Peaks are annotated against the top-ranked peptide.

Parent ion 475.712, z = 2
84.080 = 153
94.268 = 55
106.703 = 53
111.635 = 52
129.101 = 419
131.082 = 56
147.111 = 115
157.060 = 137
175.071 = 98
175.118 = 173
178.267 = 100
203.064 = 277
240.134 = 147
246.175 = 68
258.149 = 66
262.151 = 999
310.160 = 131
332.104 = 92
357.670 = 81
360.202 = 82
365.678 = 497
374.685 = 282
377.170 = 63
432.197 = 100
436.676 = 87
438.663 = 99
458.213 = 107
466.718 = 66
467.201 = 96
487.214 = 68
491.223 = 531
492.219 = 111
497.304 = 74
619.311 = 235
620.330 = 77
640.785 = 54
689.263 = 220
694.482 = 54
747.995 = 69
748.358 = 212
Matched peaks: 175.118 is y(1) +R, 262.151 is y(2) +S, 491.223 is y(4) +ND, 619.311 is y(5) +K, 310.160 is y(5)++, 748.358 is y(6) +E, 374.685 is y(6)++, 432.197 is y(7)++ +D, 203.064 is b(2) +SD, 332.104 is b(3) +E, 689.263 is b(6) +KND, 365.678 is y(6)-H2O++, 175.071 is a(2), 467.201 is precursor-NH3++, 487.214 is internal DEKN, 84.080 is immonium K-NH3
Leading candidate: SDEKNDSR (99%)
Modifications: none
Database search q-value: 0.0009
Neutral mass: 949.409 Da

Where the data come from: The sample: organism: Saccharomyces cerevisiae. Digestion of the proteins employed trypsin. The fragmentation method was HCD.